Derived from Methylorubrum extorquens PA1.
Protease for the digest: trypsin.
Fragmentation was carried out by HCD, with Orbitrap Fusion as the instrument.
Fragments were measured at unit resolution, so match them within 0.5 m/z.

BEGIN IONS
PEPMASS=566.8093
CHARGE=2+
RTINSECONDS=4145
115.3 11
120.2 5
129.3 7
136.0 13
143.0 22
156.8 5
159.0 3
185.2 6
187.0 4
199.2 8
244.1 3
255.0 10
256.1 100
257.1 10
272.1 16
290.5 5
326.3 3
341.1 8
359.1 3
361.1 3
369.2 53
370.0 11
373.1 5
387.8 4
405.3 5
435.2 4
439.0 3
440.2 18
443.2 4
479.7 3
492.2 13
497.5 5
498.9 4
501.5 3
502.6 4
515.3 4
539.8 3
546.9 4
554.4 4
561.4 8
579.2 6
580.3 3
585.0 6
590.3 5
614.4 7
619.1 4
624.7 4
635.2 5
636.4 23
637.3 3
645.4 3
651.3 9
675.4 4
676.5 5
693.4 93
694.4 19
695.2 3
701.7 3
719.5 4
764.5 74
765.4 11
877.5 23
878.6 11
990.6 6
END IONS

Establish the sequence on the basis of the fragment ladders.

The precursor at m/z 566.8093, charge 2+, has a neutral mass of 1131.604 Da.

For the y series, read from the C-terminus and start from water plus a proton (19.018):
y2 272.1: +253.1 = a gap that may be P + R (this step gives no order)
y3 435.2: +163.1 = Y
y4 492.2: +57.0 = G
y5 579.2: +87.0 = S
y6 636.4: +57.2 = G
y7 693.4: +57.0 = G
y8 764.5: +71.1 = A
y9 877.5: +113.0 = L/I
y10 990.6: +113.1 = L/I
From the last y ion up to MH+: 142.0 = perhaps A + A

Stepping through the b ions from the N-terminus, beginning from a proton (1.007):
b 143.0: +142.0 = perhaps A + A
b 256.1: +113.1 = L/I
b 369.2: +113.1 = L/I
b 440.2: +71.0 = A
b 497.5: +57.3 = G
b 554.4: +56.9 = G

Together the steps give [gap 142.0]LLAGGSGY[gap 253.1], with each open stretch written as its mass. Read L as L or I.

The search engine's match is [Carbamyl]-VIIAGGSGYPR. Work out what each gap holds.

- [Carbamyl]-V: calculated 142.074, observed 142.0
- PR: calculated 253.154, observed 253.1
Its calculated mass is 1131.604 Da, and the precursor gives 1131.604.

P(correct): 90%
Fragment assignments: 272.1 y2 +PR | 435.2 y3 +Y | 492.2 y4 +G | 579.2 y5 +S | 636.4 y6 +G | 693.4 y7 +G | 764.5 y8 +A | 877.5 y9 +I | 990.6 y10 +I | 143.0 b1 +[Carbamyl]-V | 256.1 b2 +I | 369.2 b3 +I | 440.2 b4 +A | 497.5 b5 +G | 554.4 b6 +G | 255.0 y2-17 | 561.4 y5-18 | 675.4 y7-18 | 115.3 a1 | 341.1 a3 | 136.0 imm. Y | 370.0 b3 isotope | 637.3 y6 isotope | 694.4 y7 isotope | 765.4 y8 isotope | 878.6 y9 isotope